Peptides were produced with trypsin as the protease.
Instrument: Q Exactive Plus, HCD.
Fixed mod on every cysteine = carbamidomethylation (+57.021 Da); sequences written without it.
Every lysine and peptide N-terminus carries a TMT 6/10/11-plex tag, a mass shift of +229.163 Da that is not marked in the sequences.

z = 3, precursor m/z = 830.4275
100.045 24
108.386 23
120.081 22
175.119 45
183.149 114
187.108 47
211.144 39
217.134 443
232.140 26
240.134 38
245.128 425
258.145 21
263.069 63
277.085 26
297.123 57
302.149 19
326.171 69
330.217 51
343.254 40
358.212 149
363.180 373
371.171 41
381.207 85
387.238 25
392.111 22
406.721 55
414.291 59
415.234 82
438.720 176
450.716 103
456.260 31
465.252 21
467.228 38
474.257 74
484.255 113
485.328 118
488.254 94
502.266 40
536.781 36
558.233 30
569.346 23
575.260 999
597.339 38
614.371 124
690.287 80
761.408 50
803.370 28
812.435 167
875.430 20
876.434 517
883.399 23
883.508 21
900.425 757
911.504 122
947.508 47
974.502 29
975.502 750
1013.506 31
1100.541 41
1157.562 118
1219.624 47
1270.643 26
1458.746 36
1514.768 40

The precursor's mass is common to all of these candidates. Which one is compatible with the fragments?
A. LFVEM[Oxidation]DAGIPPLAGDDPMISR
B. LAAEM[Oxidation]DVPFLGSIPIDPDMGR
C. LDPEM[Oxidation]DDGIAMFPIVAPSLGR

The answer is LAAEM[Oxidation]DVPFLGSIPIDPDMGR, option B. Matched b and y ions stand at 2 for A, 21 for B and 3 for C.

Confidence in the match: near certain, 99%
Identified fragments: 120.08 [F immonium] | 175.12 [y1] | 183.15 [internal IP-CO] | 211.14 [internal IP] | 217.13 [internal PF-CO] | 232.14 [y2] | 240.13 [internal LGS-H2O] | 245.13 [internal PF] | 258.15 [internal LGS] | 263.07 [internal M[Oxidation]D] | 277.09 [internal EM[Oxidation]] | 326.17 [internal PID] | 343.25 [b1] | 358.21 [internal PFL] | 363.18 [y3] | 392.11 [internal EM[Oxidation]D] | 414.29 [b2] | 415.23 [internal PFLG] | 450.72 [y8++] | 485.33 [b3] | 502.27 [internal PFLGS] | 558.23 [y5-NH3] | 575.26 [y5] | 614.37 [b4] | 690.29 [y6] | 761.41 [b5] | 803.37 [y7] | 812.44 [b6-CH4SO] | 876.43 [b6] | 883.40 [y8-NH3] | 900.43 [y8] | 911.50 [b7-CH4SO] | 947.51 [a7] | 975.50 [b7] | 1013.51 [y9] | 1100.54 [y10] | 1157.56 [y11] | 1219.62 [b9] | 1270.64 [y12] | 1458.75 [b12-H2O] | 1514.77 [y14]